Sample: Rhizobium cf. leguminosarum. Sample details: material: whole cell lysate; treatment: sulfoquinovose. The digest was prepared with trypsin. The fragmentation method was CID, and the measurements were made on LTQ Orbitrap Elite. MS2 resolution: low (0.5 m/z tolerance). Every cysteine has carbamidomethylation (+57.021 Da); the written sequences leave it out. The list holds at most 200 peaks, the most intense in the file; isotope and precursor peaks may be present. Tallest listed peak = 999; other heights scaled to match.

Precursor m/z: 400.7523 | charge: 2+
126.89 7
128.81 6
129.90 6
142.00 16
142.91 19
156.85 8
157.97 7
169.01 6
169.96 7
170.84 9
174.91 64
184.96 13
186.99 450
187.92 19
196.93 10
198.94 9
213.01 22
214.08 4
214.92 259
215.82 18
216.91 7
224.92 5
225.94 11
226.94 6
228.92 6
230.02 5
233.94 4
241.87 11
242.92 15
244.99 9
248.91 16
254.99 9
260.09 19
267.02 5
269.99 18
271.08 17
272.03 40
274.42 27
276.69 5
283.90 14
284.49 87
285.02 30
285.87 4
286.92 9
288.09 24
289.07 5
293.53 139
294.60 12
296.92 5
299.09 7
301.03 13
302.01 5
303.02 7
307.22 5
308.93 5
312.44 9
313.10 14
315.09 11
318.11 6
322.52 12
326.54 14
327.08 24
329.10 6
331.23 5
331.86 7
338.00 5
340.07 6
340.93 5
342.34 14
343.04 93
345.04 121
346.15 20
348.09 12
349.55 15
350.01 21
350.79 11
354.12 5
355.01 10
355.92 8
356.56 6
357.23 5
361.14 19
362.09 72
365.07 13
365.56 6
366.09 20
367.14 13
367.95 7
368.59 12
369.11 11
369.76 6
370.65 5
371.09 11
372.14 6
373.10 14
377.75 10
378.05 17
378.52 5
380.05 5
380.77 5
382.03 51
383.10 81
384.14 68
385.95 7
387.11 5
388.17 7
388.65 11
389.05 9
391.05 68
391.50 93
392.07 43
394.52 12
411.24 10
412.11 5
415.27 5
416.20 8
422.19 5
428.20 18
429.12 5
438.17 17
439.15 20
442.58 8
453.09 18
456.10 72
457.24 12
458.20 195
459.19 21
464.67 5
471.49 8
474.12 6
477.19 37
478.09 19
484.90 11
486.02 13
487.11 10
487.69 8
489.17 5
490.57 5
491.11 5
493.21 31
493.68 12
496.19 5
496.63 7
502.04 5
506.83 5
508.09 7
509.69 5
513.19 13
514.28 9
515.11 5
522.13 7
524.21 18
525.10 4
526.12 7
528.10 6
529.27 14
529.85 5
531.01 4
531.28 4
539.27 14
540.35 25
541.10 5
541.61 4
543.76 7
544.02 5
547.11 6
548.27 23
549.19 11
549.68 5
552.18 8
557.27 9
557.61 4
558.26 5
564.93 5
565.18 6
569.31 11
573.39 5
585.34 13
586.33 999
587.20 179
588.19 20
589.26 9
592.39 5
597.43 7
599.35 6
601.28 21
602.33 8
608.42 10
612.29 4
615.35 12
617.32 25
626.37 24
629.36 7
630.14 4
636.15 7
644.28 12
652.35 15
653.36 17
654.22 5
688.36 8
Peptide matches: {"TIQIGIR": "high, 90%", "TIQLGLR": "very low, 10%"}
Modifications: none
Monoisotopic mass: 799.4916 Da
Precursor mass error: -1.9 ppm
Intensity explained: 55%
Bonds covered: 5 of 6
Ions assigned for the leading candidate: 174.91 -> y1 | 186.99 -> a2 | 214.92 -> b2 | 288.09 -> y2 | 293.53 -> y5++ | 327.08 -> y3-H2O | 343.04 -> b3 | 345.04 -> y3 | 391.50 -> precursor-H2O++ | 439.15 -> b4-NH3 | 456.10 -> b4 | 457.24 -> b4 isotope | 458.20 -> y4 | 459.19 -> y4 isotope | 586.33 -> y5 | 587.20 -> y5 isotope | 626.37 -> b6